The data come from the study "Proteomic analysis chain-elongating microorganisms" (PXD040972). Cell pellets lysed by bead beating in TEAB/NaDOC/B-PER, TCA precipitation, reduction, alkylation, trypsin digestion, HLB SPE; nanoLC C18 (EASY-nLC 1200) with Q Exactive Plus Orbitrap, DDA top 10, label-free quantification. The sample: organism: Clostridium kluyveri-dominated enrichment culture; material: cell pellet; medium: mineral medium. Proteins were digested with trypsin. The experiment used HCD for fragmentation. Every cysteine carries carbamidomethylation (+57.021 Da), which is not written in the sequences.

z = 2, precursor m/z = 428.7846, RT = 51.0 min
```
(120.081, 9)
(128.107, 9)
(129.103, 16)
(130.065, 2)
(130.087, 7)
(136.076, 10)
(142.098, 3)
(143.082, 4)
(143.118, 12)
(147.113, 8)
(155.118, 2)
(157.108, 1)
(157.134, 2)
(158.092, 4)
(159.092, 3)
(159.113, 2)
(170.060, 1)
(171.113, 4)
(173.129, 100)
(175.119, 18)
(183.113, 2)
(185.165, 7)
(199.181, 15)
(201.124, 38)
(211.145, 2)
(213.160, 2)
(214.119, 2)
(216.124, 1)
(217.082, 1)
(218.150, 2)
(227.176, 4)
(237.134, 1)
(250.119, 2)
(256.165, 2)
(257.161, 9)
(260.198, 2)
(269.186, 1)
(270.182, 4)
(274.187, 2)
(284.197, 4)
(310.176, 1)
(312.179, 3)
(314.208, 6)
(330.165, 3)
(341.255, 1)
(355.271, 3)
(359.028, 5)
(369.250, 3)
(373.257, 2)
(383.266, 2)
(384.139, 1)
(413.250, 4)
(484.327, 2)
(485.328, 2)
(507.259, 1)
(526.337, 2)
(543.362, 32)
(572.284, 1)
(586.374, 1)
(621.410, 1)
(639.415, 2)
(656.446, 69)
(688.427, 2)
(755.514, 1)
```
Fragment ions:
y1 175.119
y2 274.187
y3 373.257
y5 543.362
y6 656.446
y7 755.514
b2 201.124
b3 314.208
y1-H2O 157.108
y1-NH3 158.092
y2-NH3 257.161
y4-NH3 413.250
y5-NH3 526.337
y6-NH3 639.415
b2-H2O 183.113
a2 173.129
int. IG-CO 143.118
int. IG 171.113
int. VL-CO 185.165
int. LI-CO 199.181
int. VL 213.160
int. LI 227.176
int. GVV 256.165
int. IGV 270.182
int. LIG 284.197
int. IGVV 369.250
int. VLIG 383.266
Potential peptides: {"TVLIGVVR": "confident, 99%"}
Modifications: none
Elemental formula: C39H73N11O10
Monoisotopic mass: 855.5542 Da
Cleavages seen: 6 of 7
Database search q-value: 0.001
Precursor neutral mass: 855.555 Da
Order taken from the database: I4-G5